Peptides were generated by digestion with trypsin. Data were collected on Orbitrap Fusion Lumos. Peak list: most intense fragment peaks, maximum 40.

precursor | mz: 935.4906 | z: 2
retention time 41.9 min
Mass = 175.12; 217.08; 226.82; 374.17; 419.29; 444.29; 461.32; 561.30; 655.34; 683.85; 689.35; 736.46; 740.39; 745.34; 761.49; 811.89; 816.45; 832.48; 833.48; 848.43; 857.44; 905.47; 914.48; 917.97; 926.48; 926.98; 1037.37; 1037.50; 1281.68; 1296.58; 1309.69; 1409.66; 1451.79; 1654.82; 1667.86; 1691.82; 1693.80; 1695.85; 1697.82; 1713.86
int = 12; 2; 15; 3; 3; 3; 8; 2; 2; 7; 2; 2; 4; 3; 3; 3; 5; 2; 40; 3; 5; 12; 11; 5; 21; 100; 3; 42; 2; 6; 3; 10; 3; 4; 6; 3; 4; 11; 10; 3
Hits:
* [+304.2071]-RIGSDAYNQGLSER: 0.99
Modified residues: a TMTpro tag on the N-terminus | Monoisotopic mass: 1868.9665 Da | Neutral mass: 1868.967 Da
Interpreted peaks: 175.12: y1 | 217.08: int(SE) | 374.17: y3-NH3 | 461.32: b1 | 561.30: y5 | 655.34: b9^2 | 683.85: b10^2 | 689.35: y6 | 740.39: b11^2 | 816.45: b5-NH3 | 833.48: b5 | 848.43: b13^2 | 926.48: prec-H2O^2 | 926.98: prec-NH3^2 | 1037.50: y9 | 1281.68: a9 | 1296.58: y12 | 1309.69: b9 | 1409.66: y13 | 1667.86: a13 | 1695.85: b13